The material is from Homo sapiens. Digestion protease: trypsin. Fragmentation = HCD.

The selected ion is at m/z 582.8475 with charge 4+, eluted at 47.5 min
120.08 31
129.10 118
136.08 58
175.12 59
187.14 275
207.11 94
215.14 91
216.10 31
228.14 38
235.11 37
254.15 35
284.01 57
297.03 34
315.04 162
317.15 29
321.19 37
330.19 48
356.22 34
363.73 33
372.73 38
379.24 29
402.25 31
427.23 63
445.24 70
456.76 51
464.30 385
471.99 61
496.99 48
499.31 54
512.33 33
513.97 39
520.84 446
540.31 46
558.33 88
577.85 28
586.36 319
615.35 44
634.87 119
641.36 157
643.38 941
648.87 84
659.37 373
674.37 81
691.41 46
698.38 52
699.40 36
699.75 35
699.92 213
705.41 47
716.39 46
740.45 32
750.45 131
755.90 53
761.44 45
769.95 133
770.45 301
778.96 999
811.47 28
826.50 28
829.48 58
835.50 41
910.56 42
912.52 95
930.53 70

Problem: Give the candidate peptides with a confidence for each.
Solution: TLKTNTIGTLNMLGLAKRVGAR, probability 99%

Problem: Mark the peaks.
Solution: y1+ (175.12) | y4+ (402.25) | y7++ (379.24) | y9++ (464.30) | y10++ (520.84) | y11++ (586.36) | y12++ (643.38) | y13++ (699.92) | y14++ (750.45) | y15++ (778.96) | y16++ (835.50) | y20+++ (705.41) | b2+ (215.14) | b5+ (558.33) | b6+ (659.37) | b6++ (330.19) | b8+ (829.48) | b9+ (930.53) | y9-NH3+ (910.56) | y10-NH3++ (512.33) | y11-NH3++ (577.85) | y12-NH3++ (634.87) | y13-NH3++ (691.41) | y15-H2O++ (769.95) | y15-NH3++ (770.45) | y16-H2O++ (826.50) | b5-H2O+ (540.31) | b6-H2O+ (641.36) | b6-H2O++ (321.19) | b8-H2O+ (811.47) | b9-H2O+ (912.52) | b9-H2O++ (456.76) | a2+ (187.14) | int. TN (216.10) | int. LN (228.14) | int. TNT (317.15) | int. KTNT (445.24)

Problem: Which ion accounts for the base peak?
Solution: m/z 778.96 corresponds to y15++, i.e. the last 15 residues (GTLNMLGLAKRVGAR), charge 2+.

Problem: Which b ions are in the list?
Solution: b2, b5, b6, b8 and b9.